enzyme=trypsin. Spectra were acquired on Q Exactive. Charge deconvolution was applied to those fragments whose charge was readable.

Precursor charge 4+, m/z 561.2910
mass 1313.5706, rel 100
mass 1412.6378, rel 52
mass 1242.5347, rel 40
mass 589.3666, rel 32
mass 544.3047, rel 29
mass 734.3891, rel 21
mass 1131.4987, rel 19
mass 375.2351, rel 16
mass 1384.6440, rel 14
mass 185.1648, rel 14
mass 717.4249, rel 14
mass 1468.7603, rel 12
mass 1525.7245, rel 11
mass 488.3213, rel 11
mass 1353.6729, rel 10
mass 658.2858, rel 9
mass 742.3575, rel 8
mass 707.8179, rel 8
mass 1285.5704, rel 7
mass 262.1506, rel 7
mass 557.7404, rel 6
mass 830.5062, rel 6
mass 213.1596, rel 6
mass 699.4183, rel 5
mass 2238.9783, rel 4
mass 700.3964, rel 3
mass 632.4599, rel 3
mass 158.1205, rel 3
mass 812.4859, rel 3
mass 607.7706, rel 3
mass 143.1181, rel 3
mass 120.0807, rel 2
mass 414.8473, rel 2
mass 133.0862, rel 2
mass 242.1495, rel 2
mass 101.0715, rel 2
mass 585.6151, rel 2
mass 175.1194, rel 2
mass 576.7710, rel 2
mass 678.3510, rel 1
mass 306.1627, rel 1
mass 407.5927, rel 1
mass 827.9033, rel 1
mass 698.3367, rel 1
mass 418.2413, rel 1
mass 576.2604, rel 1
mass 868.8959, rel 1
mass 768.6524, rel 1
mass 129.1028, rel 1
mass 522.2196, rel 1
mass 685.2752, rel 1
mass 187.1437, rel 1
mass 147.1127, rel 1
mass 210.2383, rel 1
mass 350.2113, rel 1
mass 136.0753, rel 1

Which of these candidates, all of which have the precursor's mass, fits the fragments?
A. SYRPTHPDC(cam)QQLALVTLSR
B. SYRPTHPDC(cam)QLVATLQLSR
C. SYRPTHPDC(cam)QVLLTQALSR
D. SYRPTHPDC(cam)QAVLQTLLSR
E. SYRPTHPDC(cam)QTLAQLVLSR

D
Totals of matched b and y ions: 7 for A, 9 for B, 7 for C, 15 for D and 7 for E.

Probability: 0.99
Fragment ions:
101.0715 immonium Q
136.0753 immonium Y
175.1194 y1
185.1648 internal VL-CO
213.1596 internal VL
242.1495 internal LQ
262.1506 y2
350.2113 y6-H2O²⁺
375.2351 y3
414.8473 b10³⁺
488.3213 y4
557.7404 b9²⁺
585.6151 b15³⁺
589.3666 y5
699.4183 y6-H2O
700.3964 y6-NH3
717.4249 y6
742.3575 b6
830.5062 y7
1242.5347 b10
1285.5704 a11
1313.5706 b11
1384.6440 a12
1412.6378 b12
1525.7245 b13